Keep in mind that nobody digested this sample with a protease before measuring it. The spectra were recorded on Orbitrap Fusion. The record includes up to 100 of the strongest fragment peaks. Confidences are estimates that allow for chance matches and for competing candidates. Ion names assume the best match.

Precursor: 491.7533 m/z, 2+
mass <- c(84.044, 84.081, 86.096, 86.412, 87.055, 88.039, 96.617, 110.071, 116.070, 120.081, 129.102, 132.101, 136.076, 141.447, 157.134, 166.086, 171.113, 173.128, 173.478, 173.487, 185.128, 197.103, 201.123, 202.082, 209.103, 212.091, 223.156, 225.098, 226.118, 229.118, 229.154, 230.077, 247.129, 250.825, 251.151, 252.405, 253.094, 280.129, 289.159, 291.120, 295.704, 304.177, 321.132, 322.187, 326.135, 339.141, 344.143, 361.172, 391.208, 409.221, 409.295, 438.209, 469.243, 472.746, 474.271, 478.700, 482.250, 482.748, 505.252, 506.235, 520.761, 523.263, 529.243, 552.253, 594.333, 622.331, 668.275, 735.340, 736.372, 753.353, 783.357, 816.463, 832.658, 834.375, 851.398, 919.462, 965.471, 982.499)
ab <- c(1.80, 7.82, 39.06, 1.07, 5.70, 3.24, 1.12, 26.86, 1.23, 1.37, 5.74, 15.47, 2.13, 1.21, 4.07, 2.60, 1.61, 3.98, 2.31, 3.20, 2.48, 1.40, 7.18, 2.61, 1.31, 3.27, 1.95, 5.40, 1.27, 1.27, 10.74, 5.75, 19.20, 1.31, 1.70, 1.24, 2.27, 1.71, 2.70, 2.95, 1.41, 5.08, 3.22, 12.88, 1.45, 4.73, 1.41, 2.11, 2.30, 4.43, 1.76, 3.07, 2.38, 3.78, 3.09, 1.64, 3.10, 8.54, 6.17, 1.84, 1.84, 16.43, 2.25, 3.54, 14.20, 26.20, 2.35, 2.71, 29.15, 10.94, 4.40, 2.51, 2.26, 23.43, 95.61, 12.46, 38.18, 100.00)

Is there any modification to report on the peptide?
No modification to report.

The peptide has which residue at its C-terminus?
Residue: leucine or isoleucine (L/I).

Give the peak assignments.
132.101,y_1+ +L
247.129,y_2+ +D
361.172,y_3+ +N
185.128,b_2+ +AI
322.187,b_3+ +H
409.221,b_4+ +S
523.263,b_5+ +N
622.331,b_6+ +V
736.372,b_7+ +N
851.398,b_8+ +D
229.118,y_2-H2O+
344.143,y_3-NH3+
304.177,b_3-H2O+
391.208,b_4-H2O+
505.252,b_5-H2O+
506.235,b_5-NH3+
834.375,b_8-NH3+
157.134,a_2+
594.333,a_6+
482.748,precursor-H2O++
982.499,precursor+
197.103,internal HS-CO
202.082,internal SN
223.156,internal IH-CO
225.098,internal HS
230.077,internal ND
251.151,internal IH
321.132,internal HSN-H2O
339.141,internal HSN
438.209,internal HSNV
86.096,imm. L/I
87.055,imm. N
88.039,imm. D
110.071,imm. H

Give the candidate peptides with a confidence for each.
AIHSNVNDL
Assignment confidence: 99%
Competing matches: none in contention

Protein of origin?
Beta-1-syntrophin (SNTB1, Q13884), residues 292 to 300.